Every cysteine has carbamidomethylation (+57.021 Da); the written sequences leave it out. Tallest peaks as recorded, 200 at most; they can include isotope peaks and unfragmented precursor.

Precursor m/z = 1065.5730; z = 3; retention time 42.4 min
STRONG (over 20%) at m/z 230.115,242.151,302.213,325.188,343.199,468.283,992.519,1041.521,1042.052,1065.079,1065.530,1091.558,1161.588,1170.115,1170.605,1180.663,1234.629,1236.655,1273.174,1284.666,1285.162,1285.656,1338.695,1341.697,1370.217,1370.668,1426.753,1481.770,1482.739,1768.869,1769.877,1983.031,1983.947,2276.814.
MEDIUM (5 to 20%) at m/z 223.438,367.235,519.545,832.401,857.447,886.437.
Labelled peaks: y10 = 1180.663, y13 +GED = 1481.770, y16 +SAE = 1768.869, y18 +TI = 1983.031, y19++ +V = 1041.521, y22++ +GTV = 1170.115, y23++ +Q(deam) = 1234.629, y25++ +LT = 1341.697, y26++ +G = 1370.217, y27++ +L = 1426.753, b2 +LQ = 242.151, b3 +T = 343.199, y22-NH3++ = 1161.588, b3-H2O = 325.188, internal QT = 230.115, y16 13C = 1769.877
Plausible peptides:
  LQTLGLTQ(deam)GTVVTISAEGEDEQKAVEHLVK	low, 45%
  LQTLGLTQGTVVTISAEGEDEQKAVEHLVK isolated at M+1	very low, 20%
  other	very low, 35%
The 1 Da shift has two readings: isotope or deamidation.

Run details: The sample was digested using trypsin. Instrument used: Q Exactive HF. Fragmentation used: HCD.